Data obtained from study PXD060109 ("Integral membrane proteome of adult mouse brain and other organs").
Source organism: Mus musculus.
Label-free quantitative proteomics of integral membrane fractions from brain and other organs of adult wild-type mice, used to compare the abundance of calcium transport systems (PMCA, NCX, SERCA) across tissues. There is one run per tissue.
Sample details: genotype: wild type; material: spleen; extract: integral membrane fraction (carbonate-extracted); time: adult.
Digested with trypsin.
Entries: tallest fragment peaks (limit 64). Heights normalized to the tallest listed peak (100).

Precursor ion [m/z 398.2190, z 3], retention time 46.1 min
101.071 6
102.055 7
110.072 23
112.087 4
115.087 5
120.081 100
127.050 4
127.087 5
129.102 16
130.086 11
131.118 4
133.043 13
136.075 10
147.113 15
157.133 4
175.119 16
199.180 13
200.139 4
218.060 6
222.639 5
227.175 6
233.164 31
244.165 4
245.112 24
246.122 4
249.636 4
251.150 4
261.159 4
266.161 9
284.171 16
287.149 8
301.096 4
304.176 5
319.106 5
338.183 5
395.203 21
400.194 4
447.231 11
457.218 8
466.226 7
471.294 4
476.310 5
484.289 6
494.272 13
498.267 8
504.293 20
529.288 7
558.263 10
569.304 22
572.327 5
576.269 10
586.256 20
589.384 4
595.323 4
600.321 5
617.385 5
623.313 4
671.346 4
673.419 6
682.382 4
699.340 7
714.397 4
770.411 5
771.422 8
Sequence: RIYAIEGTNR (confidence 0.90)
Modifications: none
Formula: C51H85N17O16
Matched intensity: 15%
Bonds covered: 4 of 9
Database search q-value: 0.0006
Protein match: Integrin alpha-L (Itgal, P24063)
Position in protein: 328-337
Species: Mus musculus
Fragment assignments:
101.071 6 unassigned
102.055 7 immonium E
110.072 23 unassigned
112.087 4 immonium R-17
115.087 5 unassigned
120.081 100 unassigned
127.050 4 unassigned
127.087 5 b2-17^2
129.102 16 unassigned
130.086 11 unassigned
131.118 4 unassigned
133.043 13 unassigned
136.075 10 immonium Y
147.113 15 unassigned
157.133 4 unassigned
175.119 16 y1
199.180 13 unassigned
200.139 4 unassigned
218.060 6 unassigned
222.639 5 unassigned
227.175 6 unassigned
233.164 31 unassigned
244.165 4 unassigned
245.112 24 unassigned
246.122 4 unassigned
249.636 4 unassigned
251.150 4 unassigned
261.159 4 unassigned
266.161 9 unassigned
284.171 16 unassigned
287.149 8 unassigned
301.096 4 unassigned
304.176 5 unassigned
319.106 5 unassigned
338.183 5 unassigned
395.203 21 unassigned
400.194 4 unassigned
447.231 11 y4
457.218 8 unassigned
466.226 7 unassigned
471.294 4 unassigned
476.310 5 unassigned
484.289 6 unassigned
494.272 13 unassigned
498.267 8 unassigned
504.293 20 b4
529.288 7 unassigned
558.263 10 y5-18
569.304 22 unassigned
572.327 5 unassigned
576.269 10 y5
586.256 20 unassigned
589.384 4 unassigned
595.323 4 unassigned
600.321 5 unassigned
617.385 5 unassigned
623.313 4 unassigned
671.346 4 y6-18
673.419 6 unassigned
682.382 4 unassigned
699.340 7 unassigned
714.397 4 unassigned
770.411 5 unassigned
771.422 8 unassigned